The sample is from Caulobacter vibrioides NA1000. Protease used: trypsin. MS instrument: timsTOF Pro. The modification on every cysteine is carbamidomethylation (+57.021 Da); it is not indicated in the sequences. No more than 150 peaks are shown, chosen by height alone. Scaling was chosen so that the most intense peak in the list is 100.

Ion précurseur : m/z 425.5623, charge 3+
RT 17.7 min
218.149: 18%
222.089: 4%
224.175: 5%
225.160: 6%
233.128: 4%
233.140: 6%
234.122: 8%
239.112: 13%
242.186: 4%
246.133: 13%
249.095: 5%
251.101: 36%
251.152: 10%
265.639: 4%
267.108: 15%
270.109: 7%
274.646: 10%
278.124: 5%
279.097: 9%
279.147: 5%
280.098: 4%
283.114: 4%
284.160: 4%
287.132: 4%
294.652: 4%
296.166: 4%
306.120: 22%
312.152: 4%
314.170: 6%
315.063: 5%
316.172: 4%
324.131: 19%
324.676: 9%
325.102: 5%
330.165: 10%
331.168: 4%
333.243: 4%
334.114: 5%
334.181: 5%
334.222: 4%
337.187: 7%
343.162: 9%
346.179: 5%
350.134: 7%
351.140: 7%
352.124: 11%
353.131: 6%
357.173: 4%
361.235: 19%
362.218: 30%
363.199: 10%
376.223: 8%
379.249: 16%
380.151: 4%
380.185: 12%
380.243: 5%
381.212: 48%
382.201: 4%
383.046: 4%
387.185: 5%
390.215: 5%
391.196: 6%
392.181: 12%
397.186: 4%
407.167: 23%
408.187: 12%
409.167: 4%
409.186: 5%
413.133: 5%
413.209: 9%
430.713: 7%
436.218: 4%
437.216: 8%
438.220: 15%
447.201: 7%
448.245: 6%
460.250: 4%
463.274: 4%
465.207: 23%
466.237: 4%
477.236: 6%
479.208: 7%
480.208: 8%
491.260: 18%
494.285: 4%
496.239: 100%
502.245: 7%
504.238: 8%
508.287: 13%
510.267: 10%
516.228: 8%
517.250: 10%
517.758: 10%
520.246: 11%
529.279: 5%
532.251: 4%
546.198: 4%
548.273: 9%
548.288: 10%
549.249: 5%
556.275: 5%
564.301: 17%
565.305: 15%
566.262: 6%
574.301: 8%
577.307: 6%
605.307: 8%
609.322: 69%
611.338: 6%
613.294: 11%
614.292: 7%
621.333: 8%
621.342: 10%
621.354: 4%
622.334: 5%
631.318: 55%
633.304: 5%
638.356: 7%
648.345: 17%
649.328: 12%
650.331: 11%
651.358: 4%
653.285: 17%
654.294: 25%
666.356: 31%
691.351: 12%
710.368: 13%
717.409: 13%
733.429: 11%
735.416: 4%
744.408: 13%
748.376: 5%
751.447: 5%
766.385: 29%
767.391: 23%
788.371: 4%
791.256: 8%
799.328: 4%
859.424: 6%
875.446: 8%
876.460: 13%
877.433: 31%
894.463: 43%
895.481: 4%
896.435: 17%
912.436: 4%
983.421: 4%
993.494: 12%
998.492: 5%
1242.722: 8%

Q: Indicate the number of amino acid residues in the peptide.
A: The peptide has 11 residues.

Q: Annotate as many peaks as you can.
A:
218.149: y2
224.175: b2-18
225.160: b2-17
239.112: int(HE-28)
242.186: b2
246.133: b4-17^2
251.101: int(DY-28)
251.152: int(LH)
267.108: int(HE)
274.646: b5-17^2
279.097: int(DY)
280.098: int(DY) iso1
306.120: int(HEG-18)
312.152: int(TLD-18)
324.131: int(HEG)
324.676: b6-18^2
330.165: int(TLD)
331.168: int(TLD) iso1
350.134: int(DYA)
361.235: b3-18
362.218: b3-17
363.199: y3-18
379.249: b3
381.212: y3
387.185: int(GTLD)
392.181: int(LDY)
437.216: int(LHEG)
479.208: y4-17
491.260: b4-17
496.239: y4
508.287: b4
517.250: y9^2
556.275: b10-17^2
609.322: y5
648.345: b6-18
649.328: b6-17
666.356: b6
710.368: y6
876.460: b8-18
877.433: b8-17
894.463: b8
896.435: y8

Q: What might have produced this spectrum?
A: {"KLHEGTLDYAK": "99%"}